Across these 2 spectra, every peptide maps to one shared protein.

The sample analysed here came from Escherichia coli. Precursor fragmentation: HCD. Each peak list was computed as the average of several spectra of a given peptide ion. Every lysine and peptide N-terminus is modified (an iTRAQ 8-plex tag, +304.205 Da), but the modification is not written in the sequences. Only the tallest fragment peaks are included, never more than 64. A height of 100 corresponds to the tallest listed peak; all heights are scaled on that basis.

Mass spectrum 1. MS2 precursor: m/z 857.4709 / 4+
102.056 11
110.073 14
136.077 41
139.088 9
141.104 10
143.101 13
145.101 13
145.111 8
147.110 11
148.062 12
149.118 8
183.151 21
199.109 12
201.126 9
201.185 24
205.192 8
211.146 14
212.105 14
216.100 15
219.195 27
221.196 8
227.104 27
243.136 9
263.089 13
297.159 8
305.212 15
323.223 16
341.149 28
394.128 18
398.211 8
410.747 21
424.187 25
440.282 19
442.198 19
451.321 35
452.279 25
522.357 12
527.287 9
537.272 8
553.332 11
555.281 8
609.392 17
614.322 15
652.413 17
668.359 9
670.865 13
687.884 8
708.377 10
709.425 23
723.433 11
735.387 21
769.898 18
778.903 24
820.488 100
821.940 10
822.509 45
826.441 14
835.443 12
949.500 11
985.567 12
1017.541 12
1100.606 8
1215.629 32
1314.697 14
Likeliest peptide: FTVGIYDDVTNLSLPLPENTLPNSAK
Conf.: 99%
Peak assignments: 102.06 [imm E] | 136.08 [imm Y] | 305.21 [intact tag] | 341.15 [internal-PEN] | 394.13 [internal-YDD] | 410.75 [y5^2+] | 442.20 [internal-PENT] | 451.32 [y1] | 452.28 [b1] | 522.36 [y2] | 553.33 [b2] | 555.28 [internal-PENTL] | 609.39 [y3] | 687.88 [y10^2+] | 709.43 [b4] | 723.43 [y4] | 820.49 [y5] | 822.51 [b5] | 985.57 [b6] | 1100.61 [b7] | 1215.63 [b8] | 1314.70 [b9]

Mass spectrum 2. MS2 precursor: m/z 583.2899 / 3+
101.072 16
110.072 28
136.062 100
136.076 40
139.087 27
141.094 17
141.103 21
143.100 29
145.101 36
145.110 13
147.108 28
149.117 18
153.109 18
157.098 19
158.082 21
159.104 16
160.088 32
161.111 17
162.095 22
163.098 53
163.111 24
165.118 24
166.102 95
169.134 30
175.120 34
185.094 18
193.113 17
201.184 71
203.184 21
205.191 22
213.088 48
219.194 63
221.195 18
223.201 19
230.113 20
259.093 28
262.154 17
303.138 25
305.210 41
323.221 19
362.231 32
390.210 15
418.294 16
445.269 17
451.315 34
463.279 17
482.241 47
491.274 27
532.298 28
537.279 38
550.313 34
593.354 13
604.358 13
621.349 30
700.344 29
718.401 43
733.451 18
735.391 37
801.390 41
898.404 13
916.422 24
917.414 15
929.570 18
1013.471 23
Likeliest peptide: GTSANPDTYFQSR
Conf.: 99%
Peak assignments: 101.07 [imm Q] | 136.08 [imm Y] | 175.12 [y1] | 262.15 [y2] | 305.21 [intact tag] | 362.23 [b1] | 390.21 [y3] | 445.27 [b2-H2O] | 463.28 [b2] | 532.30 [b3-H2O] | 537.28 [y4] | 550.31 [b3] | 593.35 [a4] | 621.35 [b4] | 700.34 [y5] | 735.39 [b5] | 801.39 [y6] | 898.40 [y7-H2O] | 916.42 [y7] | 917.41 [y7 iso1] | 1013.47 [y8]

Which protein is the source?
Probable pyruvate-flavodoxin oxidoreductase (ydbK, P52647).

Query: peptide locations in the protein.
GTSANPDTYFQSR (213-225), FTVGIYDDVTNLSLPLPENTLPNSAK (392-417).

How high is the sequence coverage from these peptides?
They cover 39 of 1174 residues (3%).